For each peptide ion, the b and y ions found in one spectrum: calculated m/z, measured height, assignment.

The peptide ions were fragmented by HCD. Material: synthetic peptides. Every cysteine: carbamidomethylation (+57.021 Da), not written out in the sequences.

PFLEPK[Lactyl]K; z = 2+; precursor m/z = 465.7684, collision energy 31
147.113 / 39 "y1"
245.128 / 41 "b2"
347.229 / 7 "y2"
358.213 / 11 "b3"
417.242 / 4 "y6^2"
444.282 / 100 "y3"
487.255 / 14 "b4"
573.324 / 25 "y4"
686.408 / 50 "y5"
833.477 / 34 "y6"

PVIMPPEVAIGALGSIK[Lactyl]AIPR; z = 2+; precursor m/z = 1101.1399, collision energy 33
175.119 / 9 "y1"
197.128 / 100 "b2"
272.172 / 16 "y2"
310.213 / 98 "b3"
385.256 / 2 "y3"
441.253 / 13 "b4"
456.293 / 7 "y4"
538.306 / 4 "b5"
656.409 / 4 "y5"
856.525 / 5 "y7"
881.017 / 59 "y17^2"
913.547 / 20 "y8"
1026.631 / 15 "y9"
1097.668 / 8 "y10"
1154.689 / 57 "y11"
1267.773 / 32 "y12"
1338.810 / 42 "y13"
1437.879 / 15 "y14"
1566.921 / 7 "y15"
1663.974 / 38 "y16"
1761.027 / 95 "y17"
1892.067 / 9 "y18"

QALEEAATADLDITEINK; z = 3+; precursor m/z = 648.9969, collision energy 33
147.113 / 39 "y1"
200.103 / 13 "b2"
261.156 / 81 "y2"
313.187 / 15 "b3"
374.240 / 39 "y3"
503.282 / 42 "y4"
571.272 / 23 "b5"
604.330 / 76 "y5"
642.309 / 45 "b6"
713.346 / 30 "b7"
717.414 / 58 "y6"
832.441 / 100 "y7"
885.431 / 22 "b9"
945.525 / 34 "y8"
1000.458 / 25 "b10"
1060.552 / 36 "y9"
1131.589 / 29 "y10"

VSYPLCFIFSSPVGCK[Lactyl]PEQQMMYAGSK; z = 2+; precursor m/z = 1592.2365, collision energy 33
291.166 / 36 "y3"
362.203 / 28 "y4"
525.267 / 27 "y5"
656.307 / 20 "y6"
787.348 / 28 "y7"
1269.560 / 100 "y11"

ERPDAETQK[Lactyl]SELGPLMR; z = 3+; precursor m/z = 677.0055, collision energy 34
175.119 / 100 "y1"
498.231 / 11 "b4"
516.296 / 28 "y4"
564.270 / 19 "b9^2"
569.268 / 10 "b5"
573.318 / 67 "y5"
686.402 / 40 "y6"
698.310 / 25 "b6"
815.444 / 20 "y7"
902.476 / 56 "y8"
927.417 / 30 "b8"
1102.593 / 21 "y9"
1127.533 / 11 "b9"

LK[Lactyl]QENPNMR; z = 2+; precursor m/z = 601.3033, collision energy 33
175.119 / 8 "y1"
259.131 / 1 "y4^2"
306.159 / 3 "y2"
314.207 / 26 "b2"
420.202 / 2 "y3"
442.266 / 5 "b3"
444.703 / 1 "y7^2"
517.255 / 31 "y4"
544.761 / 7 "y8^2"
571.309 / 2 "b4"
631.298 / 26 "y5"
760.341 / 39 "y6"
888.399 / 100 "y7"
1088.515 / 8 "y8"

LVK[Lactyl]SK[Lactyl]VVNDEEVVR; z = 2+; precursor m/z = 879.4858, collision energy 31
175.119 / 71 "y1"
213.160 / 40 "b2"
274.187 / 9 "y2"
373.256 / 13 "y3"
413.276 / 55 "b3"
480.243 / 5 "y8^2"
500.308 / 17 "b4"
502.298 / 1 "y4"
631.341 / 25 "y5"
700.424 / 2 "b5"
746.368 / 14 "y6"
773.410 / 23 "y12^2"
792.430 / 1 "b13^2"
799.492 / 7 "b6"
860.411 / 70 "y7"
959.479 / 88 "y8"
1058.548 / 65 "y9"
1258.664 / 37 "y10"
1345.696 / 100 "y11"
1545.812 / 45 "y12"

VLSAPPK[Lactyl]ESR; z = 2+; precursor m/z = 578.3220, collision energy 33
175.119 / 7 "y1"
213.160 / 27 "b2"
262.151 / 6 "y2"
300.192 / 10 "b3"
344.685 / 6 "y5^2"
371.229 / 1 "b4"
391.194 / 1 "y3"
393.211 / 69 "y6^2"
428.730 / 2 "y7^2"
468.282 / 1 "b5"
591.310 / 2 "y4"
688.362 / 21 "y5"
785.415 / 100 "y6"
856.452 / 14 "y7"
943.484 / 100 "y8"
1056.568 / 5 "y9"

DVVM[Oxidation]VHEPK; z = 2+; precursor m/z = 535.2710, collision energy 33
147.113 / 18 "y1"
215.103 / 100 "b2"
244.166 / 92 "y2"
255.637 / 1 "y4^2"
305.171 / 1 "y5^2"
314.171 / 25 "b3"
373.208 / 15 "y3"
378.689 / 14 "y6^2"
428.223 / 63 "y7^2"
461.206 / 25 "b4"
462.218 / 4 "b8^2"
477.758 / 8 "y8^2"
510.267 / 34 "y4"
560.275 / 6 "b5"
609.336 / 40 "y5"
697.334 / 13 "b6"
756.371 / 64 "y6"
826.376 / 21 "b7"
855.439 / 63 "y7"
923.429 / 1 "b8"